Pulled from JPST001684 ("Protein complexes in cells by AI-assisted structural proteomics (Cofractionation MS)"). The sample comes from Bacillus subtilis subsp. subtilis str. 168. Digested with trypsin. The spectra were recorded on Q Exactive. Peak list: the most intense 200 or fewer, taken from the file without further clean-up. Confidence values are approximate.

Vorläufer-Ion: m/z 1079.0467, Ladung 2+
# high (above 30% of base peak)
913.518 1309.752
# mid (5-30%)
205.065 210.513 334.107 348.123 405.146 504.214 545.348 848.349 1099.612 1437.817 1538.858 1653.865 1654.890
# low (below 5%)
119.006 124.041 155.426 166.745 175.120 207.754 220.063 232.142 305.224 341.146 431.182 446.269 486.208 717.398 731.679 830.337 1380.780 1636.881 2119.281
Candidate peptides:
1. GM[+15.9949]EAVDTGAPISVPVGDVTLGR (very strong)
Calculated mass: 2156.0783 Da
Intensity explained: 84%
Bond coverage: 15 of 21
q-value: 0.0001
Source protein: ATP synthase subunit beta (atpD, P37809)
Protein's organism: Bacillus subtilis
Residues whose order the peaks leave open: G1-M2, P10-I11, S12-V13, P14-V15, G16-D17, T19-L20
What each peak is: y1 at 175.120 | b2 at 205.065 | y2 at 232.142 | b3 at 334.107 | b4-64 at 341.146 | int. M[+15.9949]EA at 348.123 | b4 at 405.146 | y4 at 446.269 | b5-18 at 486.208 | b5 at 504.214 | y5 at 545.348 | y7 at 717.398 | b9-18 at 830.337 | b9 at 848.349 | y9 at 913.518 | y11 at 1099.612 | y13 at 1309.752 | y14 at 1380.780 | y15 at 1437.817 | y16 at 1538.858 | y17-17 at 1636.881 | y17 at 1653.865